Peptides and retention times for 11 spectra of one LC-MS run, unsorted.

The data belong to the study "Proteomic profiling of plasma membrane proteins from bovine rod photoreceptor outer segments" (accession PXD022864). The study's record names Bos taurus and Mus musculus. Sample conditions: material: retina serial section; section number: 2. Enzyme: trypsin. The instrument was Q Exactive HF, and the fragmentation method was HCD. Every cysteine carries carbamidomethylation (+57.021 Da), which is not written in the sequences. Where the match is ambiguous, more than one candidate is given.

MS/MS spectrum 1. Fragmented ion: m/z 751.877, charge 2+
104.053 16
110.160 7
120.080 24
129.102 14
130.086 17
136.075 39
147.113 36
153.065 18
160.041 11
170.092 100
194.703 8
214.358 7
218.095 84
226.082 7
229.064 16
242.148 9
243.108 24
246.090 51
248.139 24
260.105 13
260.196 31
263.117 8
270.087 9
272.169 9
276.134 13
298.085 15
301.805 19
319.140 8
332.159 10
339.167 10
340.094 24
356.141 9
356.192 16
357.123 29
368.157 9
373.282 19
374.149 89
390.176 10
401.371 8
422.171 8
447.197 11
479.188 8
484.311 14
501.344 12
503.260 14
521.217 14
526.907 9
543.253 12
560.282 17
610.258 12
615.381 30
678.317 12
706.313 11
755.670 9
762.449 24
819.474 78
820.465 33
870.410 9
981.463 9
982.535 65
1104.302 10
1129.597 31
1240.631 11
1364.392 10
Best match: NMQFYGFNQLIK 99%
Fragment annotation:
104.053 16 imm. M
110.160 7 ?
120.080 24 imm. F
129.102 14 y1-H2O
130.086 17 y1-NH3
136.075 39 imm. Y
147.113 36 y1
153.065 18 ?
160.041 11 ?
170.092 100 ?
194.703 8 ?
214.358 7 ?
218.095 84 a2
226.082 7 ?
229.064 16 b2-NH3
242.148 9 QL internal
243.108 24 NQ internal
246.090 51 b2
248.139 24 QF-CO internal
260.105 13 MQ internal
260.196 31 y2
263.117 8 ?
270.087 9 ?
272.169 9 ?
276.134 13 QF internal
298.085 15 ?
301.805 19 ?
319.140 8 GFN internal
332.159 10 ?
339.167 10 ?
340.094 24 ?
356.141 9 b3-H2O
356.192 16 NQL internal
357.123 29 b3-NH3
368.157 9 FYG internal
373.282 19 y3
374.149 89 b3
390.176 10 FNQ internal
401.371 8 ?
422.171 8 ?
447.197 11 GFNQ internal
479.188 8 ?
484.311 14 y4-NH3
501.344 12 y4
503.260 14 FNQL internal
521.217 14 b4
526.907 9 ?
543.253 12 ?
560.282 17 ?
610.258 12 ?
615.381 30 y5
678.317 12 ?
706.313 11 ?
755.670 9 ?
762.449 24 y6
819.474 78 y7
820.465 33 ?
870.410 9 ?
981.463 9 ?
982.535 65 y8
1104.302 10 ?
1129.597 31 y9
1240.631 11 y10-NH3
1364.392 10 ?
Eluted at 84.0 min

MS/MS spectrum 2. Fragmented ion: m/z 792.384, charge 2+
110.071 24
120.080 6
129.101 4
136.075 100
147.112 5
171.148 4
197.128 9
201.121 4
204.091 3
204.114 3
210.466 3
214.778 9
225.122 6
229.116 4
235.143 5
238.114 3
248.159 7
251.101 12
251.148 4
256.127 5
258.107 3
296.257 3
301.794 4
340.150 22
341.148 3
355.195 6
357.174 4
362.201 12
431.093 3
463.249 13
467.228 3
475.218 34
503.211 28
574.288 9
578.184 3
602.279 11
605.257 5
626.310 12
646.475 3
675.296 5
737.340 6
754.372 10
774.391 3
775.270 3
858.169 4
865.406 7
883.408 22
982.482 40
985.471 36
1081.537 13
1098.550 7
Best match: (pyro)-QIDYVVEQYTNTK 99%
Fragment annotation:
110.071 24 ?
120.080 6 ?
129.101 4 y1-H2O
136.075 100 imm. Y
147.112 5 y1
171.148 4 ?
197.128 9 a2
201.121 4 ID-CO internal
204.091 3 ?
204.114 3 ?
210.466 3 ?
214.778 9 ?
225.122 6 b2
229.116 4 ID internal
235.143 5 ?
238.114 3 ?
248.159 7 y2
251.101 12 ?
251.148 4 ?
256.127 5 ?
258.107 3 EQ internal
296.257 3 ?
301.794 4 ?
340.150 22 b3
341.148 3 ?
355.195 6 ?
357.174 4 VEQ internal
362.201 12 y3
431.093 3 ?
463.249 13 y4
467.228 3 ?
475.218 34 a4
503.211 28 b4
574.288 9 ?
578.184 3 ?
602.279 11 b5
605.257 5 ?
626.310 12 y5
646.475 3 ?
675.296 5 ?
737.340 6 y6-NH3
754.372 10 y6
774.391 3 ?
775.270 3 ?
858.169 4 ?
865.406 7 y7-H2O
883.408 22 y7
982.482 40 y8
985.471 36 ?
1081.537 13 y9
1098.550 7 ?
Eluted at 79.5 min

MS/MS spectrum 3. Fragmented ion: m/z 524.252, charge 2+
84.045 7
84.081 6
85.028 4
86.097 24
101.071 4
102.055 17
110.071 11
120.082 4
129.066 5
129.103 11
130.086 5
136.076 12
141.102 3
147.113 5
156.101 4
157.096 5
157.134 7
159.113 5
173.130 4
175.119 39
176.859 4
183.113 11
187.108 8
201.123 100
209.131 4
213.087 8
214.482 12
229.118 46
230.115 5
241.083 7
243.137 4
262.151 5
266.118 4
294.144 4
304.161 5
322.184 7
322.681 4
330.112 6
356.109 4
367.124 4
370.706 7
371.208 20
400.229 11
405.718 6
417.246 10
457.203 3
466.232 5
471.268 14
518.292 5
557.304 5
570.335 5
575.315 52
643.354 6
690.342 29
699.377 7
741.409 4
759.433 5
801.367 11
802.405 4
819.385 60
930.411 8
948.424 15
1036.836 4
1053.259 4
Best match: VEEDGTLER 99%
Fragment annotation:
84.045 7 imm. E-H2O
84.081 6 ?
85.028 4 ?
86.097 24 imm. L/I
101.071 4 ?
102.055 17 imm. E
110.071 11 ?
120.082 4 ?
129.066 5 ?
129.103 11 ?
130.086 5 ?
136.076 12 ?
141.102 3 ?
147.113 5 ?
156.101 4 ?
157.096 5 ?
157.134 7 ?
159.113 5 ?
173.130 4 ?
175.119 39 y1
176.859 4 ?
183.113 11 ?
187.108 8 ?
201.123 100 a2
209.131 4 ?
213.087 8 ?
214.482 12 ?
229.118 46 b2
230.115 5 ?
241.083 7 ?
243.137 4 ?
262.151 5 ?
266.118 4 ?
294.144 4 ?
304.161 5 y2
322.184 7 ?
322.681 4 ?
330.112 6 ?
356.109 4 ?
367.124 4 ?
370.706 7 ?
371.208 20 ?
400.229 11 ?
405.718 6 ?
417.246 10 y3
457.203 3 ?
466.232 5 ?
471.268 14 ?
518.292 5 y4
557.304 5 y5-H2O
570.335 5 ?
575.315 52 y5
643.354 6 ?
690.342 29 y6
699.377 7 ?
741.409 4 ?
759.433 5 ?
801.367 11 y7-H2O
802.405 4 ?
819.385 60 y7
930.411 8 y8-H2O
948.424 15 y8
1036.836 4 ?
1053.259 4 ?
Eluted at 26.0 min

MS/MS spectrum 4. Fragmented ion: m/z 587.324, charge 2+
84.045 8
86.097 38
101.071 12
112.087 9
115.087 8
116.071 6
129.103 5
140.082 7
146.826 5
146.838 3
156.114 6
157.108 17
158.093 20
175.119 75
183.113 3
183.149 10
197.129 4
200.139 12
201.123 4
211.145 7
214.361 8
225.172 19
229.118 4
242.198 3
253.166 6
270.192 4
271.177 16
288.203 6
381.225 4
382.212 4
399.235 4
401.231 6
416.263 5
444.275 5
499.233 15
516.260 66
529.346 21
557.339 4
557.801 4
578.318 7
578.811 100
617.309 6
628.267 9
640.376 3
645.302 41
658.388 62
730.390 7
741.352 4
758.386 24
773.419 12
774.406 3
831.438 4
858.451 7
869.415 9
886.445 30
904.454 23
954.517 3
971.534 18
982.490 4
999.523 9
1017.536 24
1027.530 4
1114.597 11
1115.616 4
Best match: RLMDELQLR 99%
Fragment annotation:
84.045 8 imm. E-H2O
86.097 38 imm. L/I
101.071 12 imm. Q
112.087 9 imm. R-NH3
115.087 8 ?
116.071 6 ?
129.103 5 ?
140.082 7 ?
146.826 5 ?
146.838 3 ?
156.114 6 ?
157.108 17 y1-H2O
158.093 20 y1-NH3
175.119 75 y1
183.113 3 ?
183.149 10 ?
197.129 4 ?
200.139 12 ?
201.123 4 ?
211.145 7 ?
214.361 8 ?
225.172 19 ?
229.118 4 ?
242.198 3 a2
253.166 6 b2-NH3
270.192 4 b2
271.177 16 y2-NH3
288.203 6 y2
381.225 4 ?
382.212 4 ?
399.235 4 y3-NH3
401.231 6 b3
416.263 5 y3
444.275 5 ?
499.233 15 b4-NH3
516.260 66 b4
529.346 21 y4
557.339 4 ?
557.801 4 ?
578.318 7 precursor-H2O++
578.811 100 precursor-NH3++
617.309 6 a5
628.267 9 ?
640.376 3 y5-H2O
645.302 41 b5
658.388 62 y5
730.390 7 a6
741.352 4 b6-NH3
758.386 24 b6
773.419 12 y6
774.406 3 ?
831.438 4 ?
858.451 7 a7
869.415 9 b7-NH3
886.445 30 b7
904.454 23 y7
954.517 3 ?
971.534 18 a8
982.490 4 ?
999.523 9 b8
1017.536 24 y8
1027.530 4 ?
1114.597 11 ?
1115.616 4 ?
Eluted at 57.0 min

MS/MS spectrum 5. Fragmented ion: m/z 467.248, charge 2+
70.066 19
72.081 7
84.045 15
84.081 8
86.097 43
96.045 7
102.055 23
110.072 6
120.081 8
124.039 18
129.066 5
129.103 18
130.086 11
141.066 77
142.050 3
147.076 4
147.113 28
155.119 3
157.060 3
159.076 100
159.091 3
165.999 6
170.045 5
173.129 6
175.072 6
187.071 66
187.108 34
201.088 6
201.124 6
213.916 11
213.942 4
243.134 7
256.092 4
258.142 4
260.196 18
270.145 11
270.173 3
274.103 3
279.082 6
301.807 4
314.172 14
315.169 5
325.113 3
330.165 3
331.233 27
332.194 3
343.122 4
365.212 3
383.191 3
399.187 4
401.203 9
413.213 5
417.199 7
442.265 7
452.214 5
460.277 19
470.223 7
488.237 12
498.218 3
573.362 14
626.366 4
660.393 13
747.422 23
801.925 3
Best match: GESSLEALK 99%
Fragment annotation:
70.066 19 ?
72.081 7 ?
84.045 15 imm. E-H2O
84.081 8 imm. K-NH3
86.097 43 imm. L/I
96.045 7 ?
102.055 23 imm. E
110.072 6 ?
120.081 8 ?
124.039 18 ?
129.066 5 ?
129.103 18 y1-H2O
130.086 11 y1-NH3
141.066 77 ?
142.050 3 ?
147.076 4 SS-CO internal
147.113 28 y1
155.119 3 ?
157.060 3 SS-H2O internal
159.076 100 a2
159.091 3 ?
165.999 6 ?
170.045 5 ?
173.129 6 SL-CO internal
175.072 6 SS internal
187.071 66 b2
187.108 34 ?
201.088 6 EA internal
201.124 6 SL internal
213.916 11 ?
213.942 4 ?
243.134 7 LE internal
256.092 4 b3-H2O
258.142 4 ?
260.196 18 y2
270.145 11 ?
270.173 3 ?
274.103 3 b3
279.082 6 ?
301.807 4 ?
314.172 14 LEA internal
315.169 5 ?
325.113 3 ?
330.165 3 SLE internal
331.233 27 y3
332.194 3 ?
343.122 4 b4-H2O
365.212 3 y7-H2O++
383.191 3 ?
399.187 4 ?
401.203 9 SLEA internal
413.213 5 ?
417.199 7 ESSL internal
442.265 7 y4-H2O
452.214 5 ?
460.277 19 y4
470.223 7 ?
488.237 12 ?
498.218 3 ?
573.362 14 y5
626.366 4 ?
660.393 13 y6
747.422 23 y7
801.925 3 ?
Eluted at 39.2 min

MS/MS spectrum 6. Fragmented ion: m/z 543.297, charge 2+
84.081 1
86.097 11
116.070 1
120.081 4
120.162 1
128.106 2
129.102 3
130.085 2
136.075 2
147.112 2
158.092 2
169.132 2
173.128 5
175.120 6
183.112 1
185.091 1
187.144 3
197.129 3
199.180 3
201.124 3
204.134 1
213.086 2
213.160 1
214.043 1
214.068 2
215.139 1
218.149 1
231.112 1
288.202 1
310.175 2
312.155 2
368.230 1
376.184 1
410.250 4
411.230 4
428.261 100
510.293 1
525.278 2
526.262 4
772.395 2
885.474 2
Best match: VTLFDVTYK 99%
Fragment annotation:
84.081 1 imm. K-NH3
86.097 11 imm. L/I
116.070 1 ?
120.081 4 imm. F
120.162 1 ?
128.106 2 ?
129.102 3 y1-H2O
130.085 2 y1-NH3
136.075 2 imm. Y
147.112 2 y1
158.092 2 ?
169.132 2 ?
173.128 5 a2
175.120 6 ?
183.112 1 b2-H2O
185.091 1 ?
187.144 3 ?
197.129 3 ?
199.180 3 ?
201.124 3 b2
204.134 1 ?
213.086 2 ?
213.160 1 ?
214.043 1 ?
214.068 2 ?
215.139 1 ?
218.149 1 ?
231.112 1 ?
288.202 1 ?
310.175 2 y2
312.155 2 ?
368.230 1 ?
376.184 1 LFD internal
410.250 4 ?
411.230 4 y3
428.261 100 ?
510.293 1 y4
525.278 2 ?
526.262 4 ?
772.395 2 y6
885.474 2 y7
Eluted at 71.2 min

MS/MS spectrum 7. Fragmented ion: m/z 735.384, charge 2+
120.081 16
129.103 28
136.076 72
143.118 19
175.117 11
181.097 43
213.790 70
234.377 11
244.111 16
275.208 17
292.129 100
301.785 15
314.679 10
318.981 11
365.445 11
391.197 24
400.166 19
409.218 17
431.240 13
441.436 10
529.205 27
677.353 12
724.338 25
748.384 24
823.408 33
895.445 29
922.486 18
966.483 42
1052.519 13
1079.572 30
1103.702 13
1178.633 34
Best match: YQVLAFATDADKK 99%
Fragment annotation:
120.081 16 imm. F
129.103 28 y1-H2O
136.076 72 imm. Y
143.118 19 ?
175.117 11 ?
181.097 43 ?
213.790 70 ?
234.377 11 ?
244.111 16 ?
275.208 17 y2
292.129 100 b2
301.785 15 ?
314.679 10 ?
318.981 11 ?
365.445 11 ?
391.197 24 b3
400.166 19 ?
409.218 17 ?
431.240 13 ?
441.436 10 ?
529.205 27 ?
677.353 12 y6
724.338 25 ?
748.384 24 y7
823.408 33 ?
895.445 29 y8
922.486 18 ?
966.483 42 y9
1052.519 13 ?
1079.572 30 y10
1103.702 13 ?
1178.633 34 y11
Eluted at 58.1 min

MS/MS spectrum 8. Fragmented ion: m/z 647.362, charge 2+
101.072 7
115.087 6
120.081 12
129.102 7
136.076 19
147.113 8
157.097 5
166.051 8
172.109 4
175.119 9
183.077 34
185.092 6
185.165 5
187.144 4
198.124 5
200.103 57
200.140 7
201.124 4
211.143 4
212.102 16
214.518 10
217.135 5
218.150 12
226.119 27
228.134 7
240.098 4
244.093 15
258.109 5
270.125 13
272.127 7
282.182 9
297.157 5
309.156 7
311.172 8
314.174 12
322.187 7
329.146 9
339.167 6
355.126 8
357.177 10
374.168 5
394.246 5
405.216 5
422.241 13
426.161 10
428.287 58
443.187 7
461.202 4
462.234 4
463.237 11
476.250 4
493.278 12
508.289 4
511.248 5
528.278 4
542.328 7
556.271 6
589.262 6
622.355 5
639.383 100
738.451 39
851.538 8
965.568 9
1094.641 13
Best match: AQENIVPNPLAK 99%
Fragment annotation:
101.072 7 imm. Q
115.087 6 ?
120.081 12 ?
129.102 7 y1-H2O
136.076 19 ?
147.113 8 y1
157.097 5 ?
166.051 8 ?
172.109 4 a2
175.119 9 ?
183.077 34 b2-NH3
185.092 6 ?
185.165 5 ?
187.144 4 ?
198.124 5 ?
200.103 57 b2
200.140 7 y2-H2O
201.124 4 y2-NH3
211.143 4 PL internal
212.102 16 PN internal
214.518 10 ?
217.135 5 ?
218.150 12 y2
226.119 27 ?
228.134 7 NI internal
240.098 4 QE-H2O internal
244.093 15 EN internal
258.109 5 QE internal
270.125 13 ?
272.127 7 ?
282.182 9 PLA internal
297.157 5 ?
309.156 7 PNP internal
311.172 8 VPN internal
314.174 12 ?
322.187 7 ?
329.146 9 b3
339.167 6 ENI-H2O internal
355.126 8 ?
357.177 10 ENI internal
374.168 5 ?
394.246 5 ?
405.216 5 ?
422.241 13 PNPL internal
426.161 10 b4-NH3
428.287 58 y4
443.187 7 b4
461.202 4 ?
462.234 4 ?
463.237 11 ?
476.250 4 ?
493.278 12 PNPLA internal
508.289 4 ?
511.248 5 ?
528.278 4 a5
542.328 7 y5
556.271 6 b5
589.262 6 ?
622.355 5 y6-NH3
639.383 100 y6
738.451 39 y7
851.538 8 y8
965.568 9 ?
1094.641 13 ?
Eluted at 59.6 min

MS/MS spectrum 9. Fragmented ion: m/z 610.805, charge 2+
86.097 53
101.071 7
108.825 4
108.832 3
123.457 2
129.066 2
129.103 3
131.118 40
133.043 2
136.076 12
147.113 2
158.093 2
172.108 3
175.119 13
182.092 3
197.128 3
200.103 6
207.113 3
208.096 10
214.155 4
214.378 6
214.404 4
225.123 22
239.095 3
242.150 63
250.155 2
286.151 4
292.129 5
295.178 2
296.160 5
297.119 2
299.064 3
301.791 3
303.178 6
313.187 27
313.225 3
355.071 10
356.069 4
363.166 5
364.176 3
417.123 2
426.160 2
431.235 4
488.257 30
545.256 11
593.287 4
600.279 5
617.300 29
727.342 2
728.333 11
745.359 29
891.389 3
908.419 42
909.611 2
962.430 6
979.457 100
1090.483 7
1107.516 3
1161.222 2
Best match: LQAYQEGQQR 99%
Fragment annotation:
86.097 53 imm. L/I
101.071 7 imm. Q
108.825 4 ?
108.832 3 ?
123.457 2 ?
129.066 2 ?
129.103 3 ?
131.118 40 ?
133.043 2 ?
136.076 12 imm. Y
147.113 2 ?
158.093 2 y1-NH3
172.108 3 QA-CO internal
175.119 13 y1
182.092 3 ?
197.128 3 ?
200.103 6 QA internal
207.113 3 ?
208.096 10 ?
214.155 4 a2
214.378 6 ?
214.404 4 ?
225.123 22 b2-NH3
239.095 3 ?
242.150 63 b2
250.155 2 ?
286.151 4 y2-NH3
292.129 5 YQ internal
295.178 2 b3-H2O
296.160 5 b3-NH3
297.119 2 ?
299.064 3 ?
301.791 3 ?
303.178 6 y2
313.187 27 b3
313.225 3 ?
355.071 10 ?
356.069 4 ?
363.166 5 QAY internal
364.176 3 y6-H2O++
417.123 2 ?
426.160 2 ?
431.235 4 y3
488.257 30 y4
545.256 11 y9-H2O++
593.287 4 ?
600.279 5 y5-NH3
617.300 29 y5
727.342 2 y6-H2O
728.333 11 y6-NH3
745.359 29 y6
891.389 3 y7-NH3
908.419 42 y7
909.611 2 ?
962.430 6 y8-NH3
979.457 100 y8
1090.483 7 y9-NH3
1107.516 3 y9
1161.222 2 ?
Eluted at 25.4 min

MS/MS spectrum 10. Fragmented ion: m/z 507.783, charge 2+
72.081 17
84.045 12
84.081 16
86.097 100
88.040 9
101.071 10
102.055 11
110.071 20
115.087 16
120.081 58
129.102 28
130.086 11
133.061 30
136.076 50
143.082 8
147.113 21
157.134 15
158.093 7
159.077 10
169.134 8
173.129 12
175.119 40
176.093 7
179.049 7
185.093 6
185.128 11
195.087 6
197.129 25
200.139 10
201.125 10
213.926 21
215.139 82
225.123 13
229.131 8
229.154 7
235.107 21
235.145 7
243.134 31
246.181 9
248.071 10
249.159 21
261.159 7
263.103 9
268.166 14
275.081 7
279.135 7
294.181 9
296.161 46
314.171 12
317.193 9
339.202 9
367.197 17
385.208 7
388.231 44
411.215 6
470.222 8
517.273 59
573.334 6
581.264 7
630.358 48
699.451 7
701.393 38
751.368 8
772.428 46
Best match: ELAALEAAAR 99%
Fragment annotation:
72.081 17 ?
84.045 12 imm. E-H2O
84.081 16 ?
86.097 100 imm. L/I
88.040 9 ?
101.071 10 ?
102.055 11 a1
110.071 20 ?
115.087 16 AA-CO internal
120.081 58 ?
129.102 28 ?
130.086 11 ?
133.061 30 ?
136.076 50 ?
143.082 8 AA internal
147.113 21 ?
157.134 15 LA-CO internal
158.093 7 y1-NH3
159.077 10 ?
169.134 8 ?
173.129 12 ?
175.119 40 y1
176.093 7 ?
179.049 7 ?
185.093 6 ?
185.128 11 LA internal
195.087 6 ?
197.129 25 ?
200.139 10 ?
201.125 10 ?
213.926 21 ?
215.139 82 a2
225.123 13 b2-H2O
229.131 8 y2-NH3
229.154 7 ?
235.107 21 ?
235.145 7 ?
243.134 31 b2
246.181 9 ?
248.071 10 ?
249.159 21 ?
261.159 7 ?
263.103 9 ?
268.166 14 ?
275.081 7 ?
279.135 7 ?
294.181 9 ?
296.161 46 b3-H2O
314.171 12 b3
317.193 9 y3
339.202 9 ?
367.197 17 b4-H2O
385.208 7 b4
388.231 44 y4
411.215 6 ?
470.222 8 ?
517.273 59 y5
573.334 6 ?
581.264 7 ?
630.358 48 y6
699.451 7 ?
701.393 38 y7
751.368 8 ?
772.428 46 y8
Eluted at 51.9 min

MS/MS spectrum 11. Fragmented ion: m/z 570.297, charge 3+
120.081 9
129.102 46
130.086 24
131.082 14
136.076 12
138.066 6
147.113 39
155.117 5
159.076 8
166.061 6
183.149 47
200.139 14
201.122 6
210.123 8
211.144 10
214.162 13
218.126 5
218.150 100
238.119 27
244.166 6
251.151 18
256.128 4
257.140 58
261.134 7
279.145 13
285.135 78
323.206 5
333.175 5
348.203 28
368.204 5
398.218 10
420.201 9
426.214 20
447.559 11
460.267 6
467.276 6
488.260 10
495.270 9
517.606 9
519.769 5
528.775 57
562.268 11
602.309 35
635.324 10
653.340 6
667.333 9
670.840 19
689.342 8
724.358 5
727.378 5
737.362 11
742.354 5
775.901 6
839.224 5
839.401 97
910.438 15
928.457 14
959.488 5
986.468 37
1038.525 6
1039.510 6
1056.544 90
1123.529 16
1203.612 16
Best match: GTPIHFPGGRPTSADAK 99%
Fragment annotation:
120.081 9 imm. F
129.102 46 y1-H2O
130.086 24 y1-NH3
131.082 14 a2
136.076 12 ?
138.066 6 ?
147.113 39 y1
155.117 5 ?
159.076 8 b2
166.061 6 ?
183.149 47 PI-CO internal
200.139 14 y2-H2O
201.122 6 y2-NH3
210.123 8 ?
211.144 10 PI internal
214.162 13 ?
218.126 5 ?
218.150 100 y2
238.119 27 b3-H2O
244.166 6 ?
251.151 18 IH internal
256.128 4 b3
257.140 58 HF-CO internal
261.134 7 ?
279.145 13 ?
285.135 78 HF internal
323.206 5 ?
333.175 5 y3
348.203 28 PIH internal
368.204 5 PGGR internal
398.218 10 IHF internal
420.201 9 ?
426.214 20 ?
447.559 11 ?
460.267 6 ?
467.276 6 ?
488.260 10 b5-H2O
495.270 9 PIHF internal
517.606 9 y15+++
519.769 5 y11-H2O++
528.775 57 y11++
562.268 11 ?
602.309 35 y12++
635.324 10 b6-H2O
653.340 6 b6
667.333 9 ?
670.840 19 y13++
689.342 8 y7
724.358 5 ?
727.378 5 y14++
737.362 11 b15-H2O++
742.354 5 ?
775.901 6 y15++
839.224 5 ?
839.401 97 ?
910.438 15 ?
928.457 14 ?
959.488 5 y10
986.468 37 ?
1038.525 6 y11-H2O
1039.510 6 y11-NH3
1056.544 90 y11
1123.529 16 ?
1203.612 16 y12
Eluted at 41.1 min